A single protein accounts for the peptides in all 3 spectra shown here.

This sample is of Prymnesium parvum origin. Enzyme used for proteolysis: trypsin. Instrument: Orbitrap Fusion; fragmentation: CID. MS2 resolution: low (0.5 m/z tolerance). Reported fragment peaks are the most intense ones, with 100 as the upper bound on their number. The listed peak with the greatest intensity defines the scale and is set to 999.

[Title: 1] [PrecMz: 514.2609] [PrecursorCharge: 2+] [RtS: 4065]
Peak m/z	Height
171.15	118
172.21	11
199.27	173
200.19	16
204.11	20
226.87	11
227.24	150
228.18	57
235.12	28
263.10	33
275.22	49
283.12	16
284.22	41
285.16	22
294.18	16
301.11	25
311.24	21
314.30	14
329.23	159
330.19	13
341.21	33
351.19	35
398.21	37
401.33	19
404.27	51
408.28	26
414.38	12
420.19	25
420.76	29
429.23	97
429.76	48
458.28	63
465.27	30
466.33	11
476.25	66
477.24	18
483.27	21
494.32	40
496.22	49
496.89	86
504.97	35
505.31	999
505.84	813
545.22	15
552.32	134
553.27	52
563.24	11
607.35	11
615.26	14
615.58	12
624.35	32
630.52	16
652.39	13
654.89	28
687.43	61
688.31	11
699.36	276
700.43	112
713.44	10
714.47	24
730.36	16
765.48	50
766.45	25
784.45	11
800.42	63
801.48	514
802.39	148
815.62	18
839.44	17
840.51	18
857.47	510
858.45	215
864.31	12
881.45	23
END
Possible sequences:
1. GLGTFSNGFK (confidence 0.99)
Peak identities:
171.15: b2
228.18: b3
311.24: b4-18
329.23: b4
351.19: y3
429.23: y8(2+)
458.28: b5-18
465.27: y4
466.33: y4+i
476.25: b5
477.24: b5+i
505.31: prec-18(2+)
552.32: y5
553.27: y5+i
699.36: y6
700.43: y6+i
800.42: y7
857.47: y8
858.45: y8+i
881.45: b9

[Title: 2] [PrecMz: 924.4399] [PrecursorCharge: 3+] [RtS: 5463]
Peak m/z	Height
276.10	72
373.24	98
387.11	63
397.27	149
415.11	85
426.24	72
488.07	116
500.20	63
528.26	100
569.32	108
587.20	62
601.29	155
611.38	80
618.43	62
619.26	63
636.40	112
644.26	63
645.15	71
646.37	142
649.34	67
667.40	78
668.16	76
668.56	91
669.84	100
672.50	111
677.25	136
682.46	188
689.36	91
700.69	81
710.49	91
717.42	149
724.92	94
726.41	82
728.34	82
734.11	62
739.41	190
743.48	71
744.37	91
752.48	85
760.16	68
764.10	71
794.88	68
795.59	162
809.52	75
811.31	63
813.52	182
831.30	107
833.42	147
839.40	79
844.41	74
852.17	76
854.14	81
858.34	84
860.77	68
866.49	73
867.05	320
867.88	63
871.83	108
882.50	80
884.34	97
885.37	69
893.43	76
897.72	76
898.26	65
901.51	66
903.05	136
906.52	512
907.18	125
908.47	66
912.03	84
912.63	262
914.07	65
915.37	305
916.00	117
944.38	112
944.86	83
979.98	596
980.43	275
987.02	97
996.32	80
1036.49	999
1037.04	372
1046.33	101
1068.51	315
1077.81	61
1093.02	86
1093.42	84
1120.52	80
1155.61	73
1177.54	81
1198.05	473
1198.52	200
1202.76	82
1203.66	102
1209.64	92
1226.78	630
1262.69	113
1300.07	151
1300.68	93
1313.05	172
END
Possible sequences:
1. ATM[+15.9949]GPLIIAC[+57.0215]SEGGTSIEDLAASHPEK (confidence 0.99)
Peak identities:
276.10: y2
373.24: y3
569.32: b6-18
587.20: b6
682.46: b7-18
728.34: y14(2+)
739.41: y7
813.52: b8
866.49: b9-18
867.05: y25(3+)
884.34: b9
885.37: b9+i
903.05: b18(2+)
944.38: y18(2+)
979.98: y19(2+)
1036.49: y20(2+)
1093.02: y21(2+)
1198.05: y23(2+)
1209.64: y11
1226.78: y24(2+)
1300.07: y25(2+)
1313.05: b26(2+)

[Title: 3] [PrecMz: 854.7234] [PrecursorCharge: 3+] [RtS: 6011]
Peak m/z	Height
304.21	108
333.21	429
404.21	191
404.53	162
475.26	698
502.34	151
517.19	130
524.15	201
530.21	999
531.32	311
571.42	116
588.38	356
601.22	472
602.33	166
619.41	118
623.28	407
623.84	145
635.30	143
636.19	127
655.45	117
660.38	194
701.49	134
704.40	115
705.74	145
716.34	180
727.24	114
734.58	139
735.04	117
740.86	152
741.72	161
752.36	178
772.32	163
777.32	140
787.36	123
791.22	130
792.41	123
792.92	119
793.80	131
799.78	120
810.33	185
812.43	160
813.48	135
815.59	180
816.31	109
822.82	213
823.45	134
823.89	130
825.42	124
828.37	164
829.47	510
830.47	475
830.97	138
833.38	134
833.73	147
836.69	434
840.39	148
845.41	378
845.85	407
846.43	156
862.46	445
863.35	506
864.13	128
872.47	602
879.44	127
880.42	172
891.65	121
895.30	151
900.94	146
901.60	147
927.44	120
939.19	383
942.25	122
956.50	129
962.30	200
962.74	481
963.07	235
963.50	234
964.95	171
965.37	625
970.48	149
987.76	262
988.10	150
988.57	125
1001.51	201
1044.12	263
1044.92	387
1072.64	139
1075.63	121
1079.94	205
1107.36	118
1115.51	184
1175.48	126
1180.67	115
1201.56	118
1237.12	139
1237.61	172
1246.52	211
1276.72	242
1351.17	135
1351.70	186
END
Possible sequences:
1. DC[+57.0215]TM[+15.9949]VEVNPLAEDAEGNLIAADAK (confidence 0.99)
Peak identities:
333.21: y3
404.21: y4
475.26: y5
524.15: b4
588.38: y6
623.28: b5
701.49: y7
752.36: b6
815.59: y8
833.38: b7-18
845.85: b15(2+)
872.47: y9
965.37: b8
970.48: y19(2+)
988.10: b18(2+)
1001.51: y10
1044.92: b19(2+)
1072.64: y11
1079.94: b20(2+)
1115.51: b21(2+)
1175.48: b10
1246.52: b11

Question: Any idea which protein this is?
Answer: Succinate--CoA ligase [ADP-forming] subunit beta, mitochondrial (AB1Y20_012621, A0AB34IL53).

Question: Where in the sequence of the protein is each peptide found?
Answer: GLGTFSNGFK (73-82), ATMGPLIIACSEGGTSIEDLAASHPEK (141-167), DCTMVEVNPLAEDAEGNLIAADAK (215-238).

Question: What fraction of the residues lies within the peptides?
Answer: In residues: 61 of 408, or 15%.